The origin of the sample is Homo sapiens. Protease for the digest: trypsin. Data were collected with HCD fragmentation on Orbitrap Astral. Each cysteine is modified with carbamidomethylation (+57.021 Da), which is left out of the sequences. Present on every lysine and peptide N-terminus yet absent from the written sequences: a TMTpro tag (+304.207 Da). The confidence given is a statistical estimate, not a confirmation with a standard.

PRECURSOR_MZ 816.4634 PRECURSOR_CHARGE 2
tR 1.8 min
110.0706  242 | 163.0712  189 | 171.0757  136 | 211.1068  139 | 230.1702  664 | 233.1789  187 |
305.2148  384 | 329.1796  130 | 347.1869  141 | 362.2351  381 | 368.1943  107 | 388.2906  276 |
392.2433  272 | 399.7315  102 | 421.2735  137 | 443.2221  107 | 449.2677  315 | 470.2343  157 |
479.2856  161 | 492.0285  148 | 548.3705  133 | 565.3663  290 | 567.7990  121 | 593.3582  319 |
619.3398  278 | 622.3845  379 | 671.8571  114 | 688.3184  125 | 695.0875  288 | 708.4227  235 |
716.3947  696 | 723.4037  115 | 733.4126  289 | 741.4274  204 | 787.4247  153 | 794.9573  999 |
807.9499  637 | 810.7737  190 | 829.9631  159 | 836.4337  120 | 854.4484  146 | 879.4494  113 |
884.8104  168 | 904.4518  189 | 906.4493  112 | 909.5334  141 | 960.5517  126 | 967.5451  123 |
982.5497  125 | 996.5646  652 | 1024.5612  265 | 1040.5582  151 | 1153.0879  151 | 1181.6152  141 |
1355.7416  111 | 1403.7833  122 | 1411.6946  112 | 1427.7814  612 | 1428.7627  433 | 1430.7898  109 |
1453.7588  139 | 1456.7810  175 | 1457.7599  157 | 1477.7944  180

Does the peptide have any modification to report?
Yes. On the peptide: citrullination on R3.

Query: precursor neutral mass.
Neutral mass: 1630.912 Da; formula: (m/z − 1.00728) × 2.

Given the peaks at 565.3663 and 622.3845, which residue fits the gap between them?
Gap: 57.0182 | Match: glycine (G) | Residue mass: 57.0215

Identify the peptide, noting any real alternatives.
SSR[Deamidated]SSSLGNK
Confidence: high, 90%
Not ruled out: none

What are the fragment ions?
305.2148: cleaved tag; 392.2433: b1; 479.2856: b2; 565.3663: y2; 619.3398: b3-NH3; 622.3845: y3; 723.4037: b4; 807.9499: prec-NH3(2+); 879.4494: b6-H2O; 909.5334: y6; 996.5646: y7; 1181.6152: b9

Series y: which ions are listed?
y2, y3, y6 and y7.

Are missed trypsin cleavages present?
None.

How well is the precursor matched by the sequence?
The m/z should be 816.4640 in theory, so the error is -0.8 ppm.

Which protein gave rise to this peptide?
Serine/threonine-protein kinase WNK1 (WNK1, Q9H4A3), residues 2135 to 2144.